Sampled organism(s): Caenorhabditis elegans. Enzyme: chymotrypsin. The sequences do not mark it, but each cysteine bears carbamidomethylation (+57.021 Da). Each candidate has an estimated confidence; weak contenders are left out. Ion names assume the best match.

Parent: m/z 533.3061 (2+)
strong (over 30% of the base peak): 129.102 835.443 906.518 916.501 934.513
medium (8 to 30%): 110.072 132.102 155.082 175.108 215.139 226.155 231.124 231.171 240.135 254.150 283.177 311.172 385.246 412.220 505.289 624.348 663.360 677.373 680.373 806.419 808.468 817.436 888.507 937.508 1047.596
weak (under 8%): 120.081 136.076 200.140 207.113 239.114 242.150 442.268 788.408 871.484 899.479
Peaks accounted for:
- y(1), 132.102
- y(2), 231.171
- y(4), 385.246
- y(5), 442.268
- y(7), 680.373
- y(8), 808.468
- y(9), 937.508
- b(5), 624.348
- b(8), 835.443
- b(9), 934.513
- b(2)-H2O, 240.135
- b(4)-H2O, 505.289
- b(6)-H2O, 663.360
- b(8)-H2O, 817.436
- b(9)-H2O, 916.501
- a(9), 906.518
- internal-GP, 155.082
- internal-HT, 239.114
- internal-PGV, 254.150
- internal-GPGV, 311.172
- imm H, 110.072
Suggested sequence: KEKHTGPGVL - confident, 99%
Monoisotopic mass: 1064.5978 Da | Mass error: -0.2 ppm | Matched intensity: 61% | Cleavages seen: 7 of 9 | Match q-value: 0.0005 | Observed mass: 1064.598 Da | Residues the ladder does not order: H4-T5, P7-G8